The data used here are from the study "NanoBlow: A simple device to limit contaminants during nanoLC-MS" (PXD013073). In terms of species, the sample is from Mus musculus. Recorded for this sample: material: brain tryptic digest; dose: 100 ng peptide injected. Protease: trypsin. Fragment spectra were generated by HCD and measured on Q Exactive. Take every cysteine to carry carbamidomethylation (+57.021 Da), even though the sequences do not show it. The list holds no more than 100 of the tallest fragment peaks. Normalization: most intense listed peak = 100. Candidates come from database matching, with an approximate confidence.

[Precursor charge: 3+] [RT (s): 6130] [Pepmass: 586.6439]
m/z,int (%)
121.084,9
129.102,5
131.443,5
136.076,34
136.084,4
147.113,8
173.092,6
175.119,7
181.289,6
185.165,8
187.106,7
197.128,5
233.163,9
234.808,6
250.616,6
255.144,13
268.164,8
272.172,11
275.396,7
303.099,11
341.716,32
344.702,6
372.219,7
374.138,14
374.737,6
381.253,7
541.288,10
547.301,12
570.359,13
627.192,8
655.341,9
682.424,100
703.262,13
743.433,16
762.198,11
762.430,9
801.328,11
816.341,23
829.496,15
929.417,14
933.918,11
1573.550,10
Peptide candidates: {"LCDCPGLIFPSLLPR": 0.90}
Mods: only the fixed ones
Calculated mass: 1756.9004 Da
Share of listed intensity explained: 44%
Bonds covered: 6 of 14
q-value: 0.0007
Source protein: Guanine nucleotide-binding protein-like 1 (Gnl1, P36916)
Protein positions: 409-423
Neutral mass: 1756.910 Da
Ion assignments:
- y1, 175.119
- y2-NH3, 255.144
- internal PGL, 268.164
- y2, 272.172
- y6++, 341.716
- y6, 682.424
- b6, 703.262
- b7, 816.341
- y7, 829.496
- b8, 929.417